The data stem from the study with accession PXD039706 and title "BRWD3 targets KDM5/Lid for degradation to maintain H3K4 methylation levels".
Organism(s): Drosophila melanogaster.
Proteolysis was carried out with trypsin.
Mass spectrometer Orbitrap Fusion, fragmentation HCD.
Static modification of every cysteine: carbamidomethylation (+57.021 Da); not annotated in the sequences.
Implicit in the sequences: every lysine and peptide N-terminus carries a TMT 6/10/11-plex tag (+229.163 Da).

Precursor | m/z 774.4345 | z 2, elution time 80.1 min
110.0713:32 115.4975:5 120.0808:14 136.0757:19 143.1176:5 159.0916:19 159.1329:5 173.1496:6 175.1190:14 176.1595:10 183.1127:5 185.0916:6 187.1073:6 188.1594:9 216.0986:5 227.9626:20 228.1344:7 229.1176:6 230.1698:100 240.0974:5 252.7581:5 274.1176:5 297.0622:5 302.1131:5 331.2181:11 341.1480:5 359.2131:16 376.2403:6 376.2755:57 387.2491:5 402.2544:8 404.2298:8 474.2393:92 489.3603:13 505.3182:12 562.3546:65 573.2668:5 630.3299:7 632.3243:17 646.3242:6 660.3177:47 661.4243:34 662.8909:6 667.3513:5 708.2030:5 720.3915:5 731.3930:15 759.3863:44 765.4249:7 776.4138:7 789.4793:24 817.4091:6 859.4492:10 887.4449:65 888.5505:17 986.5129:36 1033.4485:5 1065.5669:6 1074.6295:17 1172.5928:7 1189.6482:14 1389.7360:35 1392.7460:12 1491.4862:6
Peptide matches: {"EDWVQVWK": 0.99}
PTMs: only the fixed ones | Theoretical neutral mass: 1546.8550 Da | Mass error: -0.3 ppm | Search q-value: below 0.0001 | Measured neutral mass: 1546.854 Da | Residues the ladder does not order: none
Fragment assignments: imm(W) at 159.09, int. VQ at 228.13, intact tag at 230.17, int. DW-28 at 274.12, int. DW at 302.11, a1 at 331.22, b1 at 359.21, y1 at 376.28, b2 at 474.24, y2 at 562.35, a3 at 632.32, b3 at 660.32, y3 at 661.42, a4 at 731.39, b4 at 759.39, prec-18(2+) at 765.42, y4 at 789.48, a5 at 859.45, b5 at 887.44, y5 at 888.55, b6 at 986.51, y6 at 1074.63, b7 at 1172.59, y7 at 1189.65